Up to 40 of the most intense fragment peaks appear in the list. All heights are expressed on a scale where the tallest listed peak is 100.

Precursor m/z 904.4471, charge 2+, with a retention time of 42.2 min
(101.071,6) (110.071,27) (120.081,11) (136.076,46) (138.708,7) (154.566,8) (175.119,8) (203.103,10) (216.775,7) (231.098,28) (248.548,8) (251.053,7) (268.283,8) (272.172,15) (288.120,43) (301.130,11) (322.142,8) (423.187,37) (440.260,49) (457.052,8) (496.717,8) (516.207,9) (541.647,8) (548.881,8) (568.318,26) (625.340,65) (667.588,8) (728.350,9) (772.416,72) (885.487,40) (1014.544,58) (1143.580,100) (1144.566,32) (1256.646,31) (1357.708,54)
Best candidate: TEGYTIEELFGGAPAPR - 0.99
Calculated mass: 1806.8788 Da
Mass error: +0.5 ppm
Neutral mass: 1806.880 Da
Order not shown by the fragments: T1-E2, G12-A13, P14-A15
Peak annotations: y1 at 175.12, y2 at 272.17, y4 at 440.26, y6 at 568.32, y7 at 625.34, y8 at 772.42, y9 at 885.49, y10 at 1014.54, y11 at 1143.58, y12 at 1256.65, y13 at 1357.71, b2 at 231.10, b3 at 288.12, a2 at 203.10, int. GYT at 322.14, F immonium at 120.08, Y immonium at 136.08

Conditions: Digested with trypsin. Instrument and fragmentation method: Q Exactive, HCD.